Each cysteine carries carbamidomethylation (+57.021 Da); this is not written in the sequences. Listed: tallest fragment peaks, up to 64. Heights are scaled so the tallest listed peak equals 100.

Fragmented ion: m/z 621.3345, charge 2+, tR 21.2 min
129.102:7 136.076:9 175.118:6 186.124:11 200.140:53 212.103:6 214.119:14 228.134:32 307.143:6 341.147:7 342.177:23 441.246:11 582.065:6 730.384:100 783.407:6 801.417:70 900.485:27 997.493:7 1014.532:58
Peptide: NINVAPGTTQAR
Chance of being right: 90%
PTMs: none
Error: +1.6 ppm
Explained intensity: 91%
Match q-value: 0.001
Source protein: Thaumatin-like protein (E3SU11)
Taxon: Olea europaea
Termini: one end was not made by the enzyme
Annotated peaks:
| m/z | ion |
|---|---|
| 730.384 | y7 |
| 801.417 | y8 |
| 1014.532 | y10 |
| 200.140 | a2 |
| 228.134 | b2 |
| 900.485 | y9 |
| 342.177 | b3 |
| 214.119 | int. NV |
| 186.124 | int. NV-CO |
| 441.246 | b4 |
| 997.493 | y10-NH3 |
| 783.407 | y8-H2O |
| 175.118 | y1 |

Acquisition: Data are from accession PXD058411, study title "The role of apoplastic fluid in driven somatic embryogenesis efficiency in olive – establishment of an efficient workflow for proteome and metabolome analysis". The sample originates from Olea europaea subsp. europaea. Conditioned medium centrifuged, filtered (0.45/0.22 µm), lyophilized, TCA/acetone precipitated (or loaded directly), S-Trap trypsin digestion, C18 StageTip cleanup; nanoLC on 50 cm C18, 90 min gradient, Orbitrap Exploris 240 positive DDA top20 HCD. The sample: strain: cultivar Galega vulgar, embryogenic line; material: conditioned culture medium (secretome). The proteins had been digested by trypsin. The mass spectrometer was Orbitrap Exploris 240.